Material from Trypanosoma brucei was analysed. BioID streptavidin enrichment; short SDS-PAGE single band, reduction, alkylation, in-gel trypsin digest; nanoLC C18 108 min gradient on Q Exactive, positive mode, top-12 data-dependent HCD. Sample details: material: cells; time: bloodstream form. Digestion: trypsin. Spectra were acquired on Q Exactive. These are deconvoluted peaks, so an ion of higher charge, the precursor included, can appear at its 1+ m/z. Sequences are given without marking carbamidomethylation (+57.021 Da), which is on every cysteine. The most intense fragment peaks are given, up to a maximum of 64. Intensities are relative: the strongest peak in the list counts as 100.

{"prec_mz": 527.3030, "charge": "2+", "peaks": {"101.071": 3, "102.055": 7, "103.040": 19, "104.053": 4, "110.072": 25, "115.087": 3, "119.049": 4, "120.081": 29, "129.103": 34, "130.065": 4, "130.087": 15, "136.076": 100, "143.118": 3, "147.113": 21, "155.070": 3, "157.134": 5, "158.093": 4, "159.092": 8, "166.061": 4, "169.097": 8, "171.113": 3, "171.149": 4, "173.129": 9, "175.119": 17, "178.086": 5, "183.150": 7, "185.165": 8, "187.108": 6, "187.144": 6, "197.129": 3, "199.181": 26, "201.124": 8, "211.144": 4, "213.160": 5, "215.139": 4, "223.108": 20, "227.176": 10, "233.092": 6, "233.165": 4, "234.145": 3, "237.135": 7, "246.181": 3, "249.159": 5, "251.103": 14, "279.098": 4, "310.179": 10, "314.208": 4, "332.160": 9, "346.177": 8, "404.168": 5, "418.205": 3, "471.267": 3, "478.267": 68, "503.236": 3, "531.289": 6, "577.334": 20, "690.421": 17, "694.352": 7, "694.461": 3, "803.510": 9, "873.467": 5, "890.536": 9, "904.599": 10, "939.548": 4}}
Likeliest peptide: YSIIVPAYK [confident]
Mods: none; Molecular formula: C52H80N10O13; Theoretical neutral mass: 1052.5906 Da; Share of listed intensity explained: 63%; Backbone bonds with an ion: 7 of 8; Species: Trypanosoma brucei
Annotation: 129.103 = y(1)-18, 130.087 = y(1)-17, 136.076 = imm(Y), 147.113 = y(1), 169.097 = PA internal, 173.129 = SI-28 internal, 185.165 = IV-28 internal, 197.129 = VP internal, 199.181 = II-28 internal, 201.124 = SI internal, 213.160 = IV internal, 223.108 = a(2), 227.176 = II internal, 233.092 = b(2)-18, 251.103 = b(2), 310.179 = y(2), 314.208 = SII internal, 332.160 = PAY internal, 346.177 = b(3)-18, 478.267 = y(4), 577.334 = y(5), 690.421 = y(6), 803.510 = y(7), 890.536 = y(8)